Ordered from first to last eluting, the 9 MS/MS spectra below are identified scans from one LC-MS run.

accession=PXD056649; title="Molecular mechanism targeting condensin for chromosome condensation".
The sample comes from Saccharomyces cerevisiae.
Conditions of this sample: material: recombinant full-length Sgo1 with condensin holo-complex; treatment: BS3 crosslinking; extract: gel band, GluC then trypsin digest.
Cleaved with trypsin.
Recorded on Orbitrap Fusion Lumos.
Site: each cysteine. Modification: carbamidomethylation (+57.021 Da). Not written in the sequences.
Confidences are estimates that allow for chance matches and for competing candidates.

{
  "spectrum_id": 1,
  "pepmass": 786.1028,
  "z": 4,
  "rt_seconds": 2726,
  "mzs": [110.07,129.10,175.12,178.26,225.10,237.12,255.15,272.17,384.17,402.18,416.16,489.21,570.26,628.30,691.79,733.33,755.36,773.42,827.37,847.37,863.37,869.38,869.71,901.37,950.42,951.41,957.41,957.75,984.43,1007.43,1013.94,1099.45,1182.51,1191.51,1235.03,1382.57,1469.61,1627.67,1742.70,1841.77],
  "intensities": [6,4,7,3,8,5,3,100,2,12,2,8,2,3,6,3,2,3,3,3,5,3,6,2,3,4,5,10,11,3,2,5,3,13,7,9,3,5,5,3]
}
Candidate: TYHSPEEGKVDGTSPADDHNYGGSRPDPR [very likely]
Explained intensity: 60%
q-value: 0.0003
Precursor neutral mass: 3140.382 Da
Marked peaks: 175.12 [y1]; 272.17 [y2]; 628.30 [y11++]; 827.37 [y15++]; 1007.43 [y19++]; 402.18 [b3]; 489.21 [b4]; 901.37 [b8]; 957.41 [b27+++]; 255.15 [y2-NH3]; 384.17 [b3-H2O]; 237.12 [a2]; 225.10 [HS internal]; 110.07 [immonium H]; 957.75 [b27+++ isotope]

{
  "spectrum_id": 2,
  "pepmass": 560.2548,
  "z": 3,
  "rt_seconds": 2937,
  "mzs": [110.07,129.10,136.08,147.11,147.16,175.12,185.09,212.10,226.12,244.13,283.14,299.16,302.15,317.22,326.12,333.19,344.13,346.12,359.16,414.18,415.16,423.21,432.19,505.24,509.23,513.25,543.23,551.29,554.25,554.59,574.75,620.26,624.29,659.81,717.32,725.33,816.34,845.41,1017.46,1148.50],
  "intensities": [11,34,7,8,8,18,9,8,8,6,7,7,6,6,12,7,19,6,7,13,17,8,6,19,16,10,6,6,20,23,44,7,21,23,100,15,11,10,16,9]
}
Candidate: QTMAVMGDKPDTNDR [near certain]
Explained intensity: 76%
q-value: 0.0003
Precursor neutral mass: 1677.743 Da
Marked peaks: 175.12 [y1]; 505.24 [y4]; 620.26 [y5]; 717.32 [y6]; 359.16 [y6++]; 845.41 [y7]; 423.21 [y7++]; 1017.46 [y9]; 509.23 [y9++]; 1148.50 [y10]; 574.75 [y10++]; 624.29 [y11++]; 659.81 [y12++]; 725.33 [y13++]; 432.19 [b4]; 212.10 [b2-H2O]; 344.13 [b3-NH3]; 414.18 [b4-H2O]; 415.16 [b4-NH3]; 513.25 [b5-H2O]; 816.34 [b8-H2O]; 554.25 [precursor-H2O+++]; 554.59 [precursor-NH3+++]; 244.13 [DK internal]; 302.15 [MAV internal]

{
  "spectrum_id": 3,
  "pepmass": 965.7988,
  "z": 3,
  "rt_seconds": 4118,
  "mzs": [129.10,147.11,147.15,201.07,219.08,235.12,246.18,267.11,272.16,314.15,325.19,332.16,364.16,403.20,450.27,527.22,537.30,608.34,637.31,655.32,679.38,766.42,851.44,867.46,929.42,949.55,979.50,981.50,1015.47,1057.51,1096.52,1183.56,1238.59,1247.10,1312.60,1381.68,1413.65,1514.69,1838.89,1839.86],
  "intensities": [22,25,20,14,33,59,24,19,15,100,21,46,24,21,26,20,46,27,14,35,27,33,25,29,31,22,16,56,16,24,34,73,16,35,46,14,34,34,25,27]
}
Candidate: MSLAPHEYKPVQTTESDNTSAASGFVK [near certain]
Explained intensity: 87%
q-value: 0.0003
Precursor neutral mass: 2894.375 Da
Marked peaks: 147.11 [y1]; 246.18 [y2]; 450.27 [y4]; 537.30 [y5]; 608.34 [y6]; 679.38 [y7]; 867.46 [y9]; 981.50 [y10]; 1096.52 [y11]; 1183.56 [y12]; 1312.60 [y13]; 1413.65 [y14]; 1514.69 [y15]; 1838.89 [y18]; 1247.10 [y23++]; 219.08 [b2]; 332.16 [b3]; 403.20 [b4]; 637.31 [b6]; 929.42 [b8]; 1057.51 [b9]; 1381.68 [b12]; 129.10 [y1-H2O]; 1238.59 [y23-NH3++]; 201.07 [b2-H2O]; 314.15 [b3-H2O]; 235.12 [PH internal]; 267.11 [HE internal]; 272.16 [SLA internal]; 325.19 [PVQ internal]; 364.16 [PHE internal]; 527.22 [PHEY internal]; 655.32 [PHEYK internal]

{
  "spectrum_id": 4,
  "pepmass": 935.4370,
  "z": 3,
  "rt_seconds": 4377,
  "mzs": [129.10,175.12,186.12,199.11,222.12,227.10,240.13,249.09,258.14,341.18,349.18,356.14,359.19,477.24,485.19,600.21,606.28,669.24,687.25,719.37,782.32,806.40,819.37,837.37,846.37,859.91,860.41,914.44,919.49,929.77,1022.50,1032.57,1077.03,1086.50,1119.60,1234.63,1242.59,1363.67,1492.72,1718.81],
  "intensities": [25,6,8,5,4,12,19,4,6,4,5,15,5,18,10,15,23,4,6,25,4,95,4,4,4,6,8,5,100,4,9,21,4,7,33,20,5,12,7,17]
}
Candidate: EKTM[+15.9949]M[+15.9949]TFGKPEEEDSILSLEQSSR [near certain]
Explained intensity: 89%
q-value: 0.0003
Precursor neutral mass: 2803.289 Da
Marked peaks: 175.12 [y1]; 349.18 [y3]; 477.24 [y4]; 606.28 [y5]; 719.37 [y6]; 806.40 [y7]; 919.49 [y8]; 1032.57 [y9]; 1119.60 [y10]; 1234.63 [y11]; 1363.67 [y12]; 1492.72 [y13]; 1718.81 [y15]; 859.91 [y15++]; 258.14 [b2]; 359.19 [b3]; 1086.50 [b9]; 240.13 [b2-H2O]; 341.18 [b3-H2O]; 1022.50 [b9-CH4SO]; 929.77 [precursor-NH3+++]; 186.12 [GK internal]; 199.11 [PE-CO internal]; 227.10 [PE internal]; 249.09 [TM[+15.9949] internal]; 356.14 [PEE internal]; 485.19 [PEEE internal]; 600.21 [PEEED internal]; 687.25 [PEEEDS internal]; 860.41 [y15++ isotope]

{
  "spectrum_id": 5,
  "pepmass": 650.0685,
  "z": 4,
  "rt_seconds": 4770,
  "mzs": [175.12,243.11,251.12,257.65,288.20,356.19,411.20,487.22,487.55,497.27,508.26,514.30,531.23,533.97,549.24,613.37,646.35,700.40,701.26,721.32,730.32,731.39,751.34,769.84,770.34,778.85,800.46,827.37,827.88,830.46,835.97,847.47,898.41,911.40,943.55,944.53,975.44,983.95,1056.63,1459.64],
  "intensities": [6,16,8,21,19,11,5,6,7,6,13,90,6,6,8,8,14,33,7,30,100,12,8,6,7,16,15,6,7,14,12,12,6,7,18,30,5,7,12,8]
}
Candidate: EGPHQPIGNDHYNPPPFSVPEIR [very likely]
Explained intensity: 70%
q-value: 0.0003
Precursor neutral mass: 2596.245 Da
Marked peaks: 175.12 [y1]; 288.20 [y2]; 514.30 [y4]; 257.65 [y4++]; 613.37 [y5]; 700.40 [y6]; 847.47 [y7]; 944.53 [y8]; 549.24 [b5]; 1459.64 [b13]; 730.32 [b13++]; 487.22 [b13+++]; 778.85 [b14++]; 827.37 [b15++]; 497.27 [y4-NH3]; 531.23 [b5-H2O]; 721.32 [b13-H2O++]; 769.84 [b14-H2O++]; 770.34 [b14-NH3++]; 983.95 [b18-H2O++]; 487.55 [b13+++ isotope]; 827.88 [b15++ isotope]

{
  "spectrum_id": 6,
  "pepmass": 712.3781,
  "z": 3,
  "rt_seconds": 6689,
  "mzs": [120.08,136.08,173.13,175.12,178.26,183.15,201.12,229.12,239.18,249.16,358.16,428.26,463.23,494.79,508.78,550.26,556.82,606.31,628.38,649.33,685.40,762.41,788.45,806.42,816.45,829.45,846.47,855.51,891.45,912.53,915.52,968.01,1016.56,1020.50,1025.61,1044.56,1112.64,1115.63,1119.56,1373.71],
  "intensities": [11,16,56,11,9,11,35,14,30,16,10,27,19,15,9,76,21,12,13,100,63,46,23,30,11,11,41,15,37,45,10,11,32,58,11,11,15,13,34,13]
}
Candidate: SILGKFCPIVEEIVSNSSR [near certain]
Explained intensity: 61%
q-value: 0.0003
Precursor neutral mass: 2134.112 Da
Marked peaks: 175.12 [y1]; 463.23 [y4]; 550.26 [y5]; 649.33 [y6]; 762.41 [y7]; 891.45 [y8]; 1020.50 [y9]; 1119.56 [y10]; 968.01 [y17++]; 201.12 [b2]; 806.42 [b7]; 1016.56 [b9]; 508.78 [b9++]; 1115.63 [b10]; 1373.71 [b12]; 628.38 [b6-H2O]; 173.13 [a2]; 229.12 [VE internal]; 358.16 [VEE internal]; 120.08 [immonium F]

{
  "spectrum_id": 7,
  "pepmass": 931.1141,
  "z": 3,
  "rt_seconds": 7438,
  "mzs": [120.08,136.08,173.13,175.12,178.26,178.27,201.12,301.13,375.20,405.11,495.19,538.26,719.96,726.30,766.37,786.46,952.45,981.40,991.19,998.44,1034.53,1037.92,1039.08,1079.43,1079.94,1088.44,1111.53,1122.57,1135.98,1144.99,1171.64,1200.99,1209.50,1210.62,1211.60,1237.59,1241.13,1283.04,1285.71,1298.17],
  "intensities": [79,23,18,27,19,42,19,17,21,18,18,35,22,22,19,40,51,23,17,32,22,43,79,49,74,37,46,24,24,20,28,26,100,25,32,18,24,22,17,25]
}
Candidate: IDYSKDEFLVLACDGIWDIYNNK [very likely]
Explained intensity: 30%
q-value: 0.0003
Precursor neutral mass: 2790.320 Da
Marked peaks: 375.20 [y3]; 538.26 [y4]; 766.37 [y6]; 952.45 [y7]; 1122.57 [y9]; 1237.59 [y10]; 998.44 [b8]; 1111.53 [b9]; 1210.62 [b10]; 201.12 [a2]; 120.08 [immonium F]; 136.08 [immonium Y]

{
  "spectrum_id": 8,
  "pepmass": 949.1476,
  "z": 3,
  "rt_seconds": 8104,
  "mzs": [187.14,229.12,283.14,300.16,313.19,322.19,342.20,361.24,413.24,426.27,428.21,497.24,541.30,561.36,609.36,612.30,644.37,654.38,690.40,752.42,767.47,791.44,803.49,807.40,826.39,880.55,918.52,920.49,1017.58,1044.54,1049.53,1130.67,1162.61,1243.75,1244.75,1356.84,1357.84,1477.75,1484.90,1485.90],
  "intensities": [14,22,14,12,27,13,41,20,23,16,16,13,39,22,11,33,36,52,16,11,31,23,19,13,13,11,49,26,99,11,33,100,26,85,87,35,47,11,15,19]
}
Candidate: [+42.0106]-SSPANLFPGLNDITDVLEEFPLATSR [very likely]
Explained intensity: 16%
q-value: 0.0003
Precursor neutral mass: 2844.421 Da
Marked peaks: 644.37 [y6]; 791.44 [y7]; 920.49 [y8]; 1049.53 [y9]; 1162.61 [y10]; 1477.75 [y13]; 612.30 [b6]

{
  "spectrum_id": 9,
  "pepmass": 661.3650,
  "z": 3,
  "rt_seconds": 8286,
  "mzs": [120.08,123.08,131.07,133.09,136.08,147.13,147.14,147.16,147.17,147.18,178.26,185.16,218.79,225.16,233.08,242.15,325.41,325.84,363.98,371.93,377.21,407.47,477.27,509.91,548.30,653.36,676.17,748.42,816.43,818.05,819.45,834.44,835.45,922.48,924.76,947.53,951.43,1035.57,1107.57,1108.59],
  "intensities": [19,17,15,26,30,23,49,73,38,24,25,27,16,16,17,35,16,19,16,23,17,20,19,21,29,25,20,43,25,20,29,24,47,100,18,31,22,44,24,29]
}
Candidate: LQTQLSYLISSSLSNLSK [very likely]
Explained intensity: 40%
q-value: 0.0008
Precursor neutral mass: 1981.073 Da
Marked peaks: 548.30 [y5]; 748.42 [y7]; 835.45 [y8]; 922.48 [y9]; 1035.57 [y10]; 242.15 [b2]; 834.44 [b7]; 947.53 [b8]; 653.36 [b6-H2O]; 816.43 [b7-H2O]; 477.27 [LSYL internal]; 136.08 [immonium Y]